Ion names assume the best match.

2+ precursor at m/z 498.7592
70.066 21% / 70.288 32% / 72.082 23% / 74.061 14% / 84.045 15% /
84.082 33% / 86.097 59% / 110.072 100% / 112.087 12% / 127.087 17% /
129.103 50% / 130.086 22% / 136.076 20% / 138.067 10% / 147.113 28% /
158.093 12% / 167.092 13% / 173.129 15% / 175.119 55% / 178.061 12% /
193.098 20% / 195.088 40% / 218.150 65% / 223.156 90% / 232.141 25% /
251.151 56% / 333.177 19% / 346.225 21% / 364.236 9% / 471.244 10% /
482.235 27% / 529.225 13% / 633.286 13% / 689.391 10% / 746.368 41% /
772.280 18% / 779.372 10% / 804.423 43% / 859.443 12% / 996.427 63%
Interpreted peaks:
  147.113 y1
  218.150 y2
  333.177 y3
  633.286 y6
  746.368 y7
  251.151 b2
  364.236 b3
  779.372 b7
  129.103 y1-H2O
  130.086 y1-NH3
  346.225 b3-H2O
  223.156 a2
  84.045 immonium Q-NH3
  84.082 immonium K-NH3
  86.097 immonium L/I
  110.072 immonium H
Putative peptide: HIIGQDDAK - near certain, 99%
Modifications: none | Elemental formula: C42H69N13O15 | Share of listed intensity explained: 54% | Cleavages seen: 5 of 8 | Taxon: Enterobacter cloacae | Residues whose order the peaks leave open: H1-I2, G4-D6

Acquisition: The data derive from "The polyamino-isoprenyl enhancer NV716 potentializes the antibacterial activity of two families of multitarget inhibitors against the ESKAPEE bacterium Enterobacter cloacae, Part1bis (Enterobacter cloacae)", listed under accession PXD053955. The sample derives from Enterobacter cloacae. Sample conditions: strain: ATCC 23355; material: cell lysate; extract: streptavidin enrichment of click-labelled proteins. Proteins were subjected to digestion with trypsin. These spectra were measured on Q Exactive Plus. Where isotope peaks gave a fragment's charge, it was converted to its singly charged m/z.